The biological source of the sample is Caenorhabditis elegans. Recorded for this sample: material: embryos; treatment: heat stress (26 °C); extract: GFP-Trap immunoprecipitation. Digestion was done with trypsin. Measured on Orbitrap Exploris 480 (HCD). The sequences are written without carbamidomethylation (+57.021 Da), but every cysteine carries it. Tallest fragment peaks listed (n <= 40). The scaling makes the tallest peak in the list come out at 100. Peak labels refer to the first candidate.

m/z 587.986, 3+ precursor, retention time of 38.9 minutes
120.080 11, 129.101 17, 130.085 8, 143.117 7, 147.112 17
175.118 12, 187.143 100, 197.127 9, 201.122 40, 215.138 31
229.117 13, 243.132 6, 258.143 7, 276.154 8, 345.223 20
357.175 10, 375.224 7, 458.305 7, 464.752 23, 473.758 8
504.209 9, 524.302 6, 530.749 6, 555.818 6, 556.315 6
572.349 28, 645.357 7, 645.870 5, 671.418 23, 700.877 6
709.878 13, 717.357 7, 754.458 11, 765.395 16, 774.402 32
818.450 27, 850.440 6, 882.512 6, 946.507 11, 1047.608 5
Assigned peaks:
147.112: y_1 +K
276.154: y_2 +E
375.224: y_3 +V
1047.608: y_9
524.302: y_9^2
645.357: y_11^2 +LE
709.878: y_12^2 +E
774.402: y_13^2 +E
215.138: b_2 +TL
129.101: y_1-18
130.085: y_1-17
258.143: y_2-18
700.877: y_12-18^2
765.395: y_13-18^2
197.127: b_2-18
187.143: a_2
201.122: VE-28 internal
229.117: VE internal
243.132: LE internal
Candidates: {"TLEELEHTHLALVEK": "99%"}
PTMs: none
Molecular formula: C78H128N20O26
Calculated mass: 1760.9309 Da
Matched intensity: 58%
Cleavages seen: 7 of 14
From protein: Exocyst complex component 6 (sec-15, Q18286)
Protein's organism: Caenorhabditis elegans
Order taken from the database: T1-L2, L5-E6, H7-L12